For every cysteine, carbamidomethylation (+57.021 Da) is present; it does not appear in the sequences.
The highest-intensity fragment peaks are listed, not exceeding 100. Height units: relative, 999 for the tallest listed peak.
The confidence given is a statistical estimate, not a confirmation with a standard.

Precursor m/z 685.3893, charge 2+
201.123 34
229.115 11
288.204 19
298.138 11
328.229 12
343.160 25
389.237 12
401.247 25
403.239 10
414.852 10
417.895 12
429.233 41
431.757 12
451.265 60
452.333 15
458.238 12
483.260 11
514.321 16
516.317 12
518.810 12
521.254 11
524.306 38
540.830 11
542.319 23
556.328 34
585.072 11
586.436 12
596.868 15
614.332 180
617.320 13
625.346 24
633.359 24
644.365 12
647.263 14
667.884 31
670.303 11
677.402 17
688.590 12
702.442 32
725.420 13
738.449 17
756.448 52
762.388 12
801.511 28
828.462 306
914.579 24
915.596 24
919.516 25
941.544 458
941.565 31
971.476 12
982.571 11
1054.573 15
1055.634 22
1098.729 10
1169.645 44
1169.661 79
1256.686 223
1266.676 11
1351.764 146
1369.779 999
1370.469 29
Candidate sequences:
- LSDLLK[+86.0368]YYLR: 0.90
Modified residues: hydroxyisobutyrylation on K6; Calculated mass: 1368.7653 Da; Precursor mass error: -0.9 ppm; Source protein: Sorting nexin-6 (Snx6, Q6P8X1); Protein's organism: Mus musculus; Precursor neutral mass: 1368.764 Da
Fragment assignments:
  201.123 b2
  288.204 y2
  298.138 b3-H2O
  429.233 b4
  451.265 y3
  514.321 a5
  524.306 b5-H2O
  542.319 b5
  614.332 y4
  738.449 b6-H2O
  756.448 b6
  828.462 y5
  919.516 b7
  941.544 y6
  1169.661 y8
  1256.686 y9
  1369.779 parent

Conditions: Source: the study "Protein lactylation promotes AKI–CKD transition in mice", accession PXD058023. This sample is of Mus musculus origin. Recorded for this sample: material: kidney. Enzymatic digestion was performed using trypsin. Mass spectrometer: timsTOF Pro. The software merged each recognised isotope cluster into one peak at charge 1.